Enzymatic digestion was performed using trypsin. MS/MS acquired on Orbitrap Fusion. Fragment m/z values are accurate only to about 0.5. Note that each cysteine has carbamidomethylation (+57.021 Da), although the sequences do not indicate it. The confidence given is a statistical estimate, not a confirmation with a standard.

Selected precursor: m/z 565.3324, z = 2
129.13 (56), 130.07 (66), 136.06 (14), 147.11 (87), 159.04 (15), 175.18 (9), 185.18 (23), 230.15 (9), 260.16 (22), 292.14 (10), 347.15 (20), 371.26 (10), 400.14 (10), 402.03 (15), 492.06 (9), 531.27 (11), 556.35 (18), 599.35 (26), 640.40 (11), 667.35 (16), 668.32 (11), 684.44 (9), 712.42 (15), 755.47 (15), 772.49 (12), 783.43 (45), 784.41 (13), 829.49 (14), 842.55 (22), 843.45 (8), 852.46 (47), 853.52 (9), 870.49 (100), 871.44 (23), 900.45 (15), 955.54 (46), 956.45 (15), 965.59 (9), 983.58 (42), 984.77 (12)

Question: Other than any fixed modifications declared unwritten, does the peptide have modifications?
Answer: No, none.

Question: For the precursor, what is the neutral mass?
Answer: (m/z − 1.00728) × 2 = 1128.650 Da.

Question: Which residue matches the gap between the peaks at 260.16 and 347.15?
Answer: Observed difference: 86.99. Matching residue: serine (S). Residue mass: 87.03.

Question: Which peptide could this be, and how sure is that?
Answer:
* VLDRDLASLK - 99%

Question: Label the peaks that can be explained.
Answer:
* 129.13 = y1-H2O
* 130.07 = y1-NH3
* 147.11 = y1
* 185.18 = a2
* 260.16 = y2
* 347.15 = y3
* 402.03 = y7++
* 531.27 = y5
* 556.35 = precursor-H2O++
* 599.35 = b5
* 684.44 = a6
* 712.42 = b6
* 755.47 = a7
* 783.43 = b7
* 784.41 = b7 iso1
* 852.46 = b8-H2O
* 853.52 = b8-H2O iso1
* 870.49 = b8
* 871.44 = b8 iso1
* 900.45 = y8-NH3
* 965.59 = b9-H2O
* 983.58 = b9
* 984.77 = b9 iso1

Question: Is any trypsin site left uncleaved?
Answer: 1, namely after R4.